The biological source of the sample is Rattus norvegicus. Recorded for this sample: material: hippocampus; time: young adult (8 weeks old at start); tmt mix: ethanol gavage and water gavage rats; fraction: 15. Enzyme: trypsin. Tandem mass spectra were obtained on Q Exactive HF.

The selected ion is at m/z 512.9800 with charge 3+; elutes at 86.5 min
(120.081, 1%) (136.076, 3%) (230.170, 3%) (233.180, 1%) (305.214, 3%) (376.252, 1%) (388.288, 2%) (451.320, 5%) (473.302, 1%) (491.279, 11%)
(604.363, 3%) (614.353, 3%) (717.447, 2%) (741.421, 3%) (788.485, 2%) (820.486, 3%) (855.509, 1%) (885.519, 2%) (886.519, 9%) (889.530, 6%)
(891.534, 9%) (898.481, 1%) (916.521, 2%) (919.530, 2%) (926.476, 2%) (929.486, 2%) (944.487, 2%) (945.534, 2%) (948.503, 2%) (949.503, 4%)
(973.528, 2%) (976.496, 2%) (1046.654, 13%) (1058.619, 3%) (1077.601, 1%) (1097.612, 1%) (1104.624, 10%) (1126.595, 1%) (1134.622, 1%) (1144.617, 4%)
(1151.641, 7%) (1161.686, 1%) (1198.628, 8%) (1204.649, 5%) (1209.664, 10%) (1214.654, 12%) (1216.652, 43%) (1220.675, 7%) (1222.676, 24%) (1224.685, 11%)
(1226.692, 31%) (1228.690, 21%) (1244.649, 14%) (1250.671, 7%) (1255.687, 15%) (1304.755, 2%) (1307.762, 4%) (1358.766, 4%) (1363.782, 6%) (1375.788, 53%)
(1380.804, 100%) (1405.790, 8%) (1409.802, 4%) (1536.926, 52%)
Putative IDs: no reliable match
Neutral mass: 1535.918 Da